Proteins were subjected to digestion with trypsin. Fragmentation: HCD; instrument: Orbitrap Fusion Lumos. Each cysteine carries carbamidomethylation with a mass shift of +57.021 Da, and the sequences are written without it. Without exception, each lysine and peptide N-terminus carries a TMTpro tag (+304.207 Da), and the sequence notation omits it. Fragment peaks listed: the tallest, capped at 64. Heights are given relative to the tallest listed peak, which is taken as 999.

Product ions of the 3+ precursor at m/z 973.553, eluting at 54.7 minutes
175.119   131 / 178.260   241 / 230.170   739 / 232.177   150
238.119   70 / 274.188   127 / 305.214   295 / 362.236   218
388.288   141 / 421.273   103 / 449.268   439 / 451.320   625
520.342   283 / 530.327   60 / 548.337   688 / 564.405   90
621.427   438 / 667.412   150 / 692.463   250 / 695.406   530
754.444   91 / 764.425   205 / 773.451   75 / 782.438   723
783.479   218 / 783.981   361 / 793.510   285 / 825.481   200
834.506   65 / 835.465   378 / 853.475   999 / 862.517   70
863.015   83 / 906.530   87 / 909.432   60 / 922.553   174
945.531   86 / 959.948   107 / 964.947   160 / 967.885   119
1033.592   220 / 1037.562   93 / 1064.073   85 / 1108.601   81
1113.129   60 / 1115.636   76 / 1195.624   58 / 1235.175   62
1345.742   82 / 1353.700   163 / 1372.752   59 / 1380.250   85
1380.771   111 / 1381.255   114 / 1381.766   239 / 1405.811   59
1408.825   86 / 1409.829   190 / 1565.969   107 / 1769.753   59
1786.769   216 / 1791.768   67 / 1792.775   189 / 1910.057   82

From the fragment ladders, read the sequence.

The precursor at m/z 973.553, charge 3+, has a neutral mass of 2917.637 Da.

y ladder, starting at 19.018 for water plus a proton, read from the C-terminus:
y1 451.320: +432.302 = K(+304.21)
y2 564.405: +113.085 = L/I
y3 621.427: +57.022 = G
y4 692.463: +71.036 = A
y5 793.510: +101.047 = T
y6 922.553: +129.043 = E
Step from the final y ion to the whole peptide (MH+): 1996.09 = residues left unassigned

b-ion series, N-terminus onward, starting at 1.007 (a proton):
b1 362.236: +361.229 = G with the terminal +304.21
b2 449.268: +87.032 = S
b3 548.337: +99.069 = V
b4 695.406: +147.069 = F
b5 782.438: +87.032 = S
b6 853.475: +71.037 = A
b8 1037.562: +184.087 = a gap (could be P + S, in either order)
b9 1108.601: +71.039 = A
b10 1195.624: +87.023 = S
b12 1353.700: +158.076 = a gap (could be A + S, or G + T, in either order)

Joining the ladders at b 1353.700 and y 922.553: 643.40 = residues left unassigned

Together the steps give GSVFSA<gap 184.087>AS<gap 158.076><gap 643.40>ETAGLK, with each open stretch written as its mass. Read L as L or I.

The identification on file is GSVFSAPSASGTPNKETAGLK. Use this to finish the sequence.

- PS: calculated 184.085, observed 184.087
- GT: calculated 158.069, observed 158.076
- PNK[TMTpro]: calculated 643.398, observed 643.40
Peptide mass: 2917.633 Da (calculated).

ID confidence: very high
Peak annotations: 305.214 whole tag; 362.236 b1; 421.273 a2; 449.268 b2; 451.320 y1; 520.342 a3; 530.327 b3-H2O; 548.337 b3; 564.405 y2; 621.427 y3; 667.412 a4; 692.463 y4; 695.406 b4; 754.444 a5; 764.425 b5-H2O; 773.451 int PNKE; 782.438 b5; 783.479 y9(2+); 783.981 y9(2+) 13C; 793.510 y5; 825.481 a6; 835.465 b6-H2O; 853.475 b6; 862.517 y11(2+); 863.015 y11(2+) 13C; 922.553 y6; 945.531 int PNKETA; 967.885 precursor-NH3(3+); 1033.592 y15(2+); 1037.562 b8; 1108.601 b9; 1195.624 b10; 1353.700 b12